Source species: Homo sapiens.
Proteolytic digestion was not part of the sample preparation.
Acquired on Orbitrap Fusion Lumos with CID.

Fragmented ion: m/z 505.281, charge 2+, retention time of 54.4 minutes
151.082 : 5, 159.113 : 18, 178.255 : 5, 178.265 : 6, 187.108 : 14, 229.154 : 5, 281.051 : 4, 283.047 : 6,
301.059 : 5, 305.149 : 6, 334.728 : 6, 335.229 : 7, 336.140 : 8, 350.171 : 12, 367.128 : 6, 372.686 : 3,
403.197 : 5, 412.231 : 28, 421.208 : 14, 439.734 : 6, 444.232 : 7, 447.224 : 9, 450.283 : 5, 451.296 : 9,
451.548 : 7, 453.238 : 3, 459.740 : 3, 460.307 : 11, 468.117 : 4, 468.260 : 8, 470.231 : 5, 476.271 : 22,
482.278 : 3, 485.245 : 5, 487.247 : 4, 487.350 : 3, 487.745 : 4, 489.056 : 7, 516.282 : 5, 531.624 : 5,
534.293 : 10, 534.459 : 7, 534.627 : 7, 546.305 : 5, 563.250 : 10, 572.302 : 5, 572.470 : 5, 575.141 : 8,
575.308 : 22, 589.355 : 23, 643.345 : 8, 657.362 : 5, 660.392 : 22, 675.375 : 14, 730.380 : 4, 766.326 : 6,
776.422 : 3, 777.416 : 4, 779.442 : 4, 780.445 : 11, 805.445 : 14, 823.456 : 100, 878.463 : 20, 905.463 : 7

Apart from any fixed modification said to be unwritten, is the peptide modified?
Nope.

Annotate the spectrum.
159.113 a2, 187.108 b2, 350.171 b3, 403.197 b4-18, 412.231 y7^2, 421.208 b4, 439.734 b8^2, 476.271 y4, 516.282 b5-18, 534.293 b5, 589.355 y5, 660.392 y6, 777.416 b7, 805.445 y7-18, 823.456 y7, 878.463 b8

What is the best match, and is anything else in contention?
SVYALKDTL
Confidence in the match: firm
Other contenders: none in contention
Likely co-fragmented peptide: LLM[+15.9949]TSLTES (2+, m/z 505.76): 336.140 y3, 675.375 b6, 776.422 b7, 905.463 b8